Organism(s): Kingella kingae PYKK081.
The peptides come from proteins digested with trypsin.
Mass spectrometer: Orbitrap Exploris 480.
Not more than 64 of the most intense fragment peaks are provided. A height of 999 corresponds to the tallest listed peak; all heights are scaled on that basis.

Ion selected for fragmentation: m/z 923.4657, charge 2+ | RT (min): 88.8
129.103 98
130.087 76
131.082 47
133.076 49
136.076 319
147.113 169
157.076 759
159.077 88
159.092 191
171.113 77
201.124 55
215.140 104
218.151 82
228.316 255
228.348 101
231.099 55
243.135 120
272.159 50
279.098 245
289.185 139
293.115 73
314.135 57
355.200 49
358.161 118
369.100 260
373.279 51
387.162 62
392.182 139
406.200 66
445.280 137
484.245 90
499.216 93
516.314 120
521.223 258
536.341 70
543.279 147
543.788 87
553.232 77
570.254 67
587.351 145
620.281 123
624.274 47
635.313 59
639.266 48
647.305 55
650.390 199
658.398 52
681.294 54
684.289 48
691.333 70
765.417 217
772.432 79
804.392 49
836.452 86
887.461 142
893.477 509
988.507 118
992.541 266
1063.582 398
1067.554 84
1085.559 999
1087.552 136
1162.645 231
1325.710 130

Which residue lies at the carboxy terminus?
That is lysine (K).

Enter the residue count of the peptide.
The peptide has 16 residues.

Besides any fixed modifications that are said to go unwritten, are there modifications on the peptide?
Yes, record deamidation on N11.

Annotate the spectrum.
147.113 = y1 +K, 373.279 = y3 +LL, 536.341 = y4 +Y, 650.390 = y5 +N, 765.417 = y6 +N(deam), 836.452 = y7 +A, 893.477 = y8 +G, 992.541 = y9 +V, 1063.582 = y10 +A, 1162.645 = y11 +V, 1325.710 = y12 +Y, 279.098 = b2 +YD, 392.182 = b3 +L, 521.223 = b4 +E, 684.289 = b5 +Y, 129.103 = y1-H2O, 130.087 = y1-NH3, 358.161 = int DLE, 406.200 = int LEY, 136.076 = Y immonium

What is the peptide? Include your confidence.
YDLEYVAVGAN(deam)NYLLK (high)

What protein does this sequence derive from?
Pilin (pilE1_2, A0AAX2J4N2), residues 86 to 101.

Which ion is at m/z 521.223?
Peak m/z 521.223 -> b4: the first 4 residues (YDLE), charge 1+.

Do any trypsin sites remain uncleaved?
None.

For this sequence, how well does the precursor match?
The calculated m/z is 923.4671, so the error is -1.5 ppm.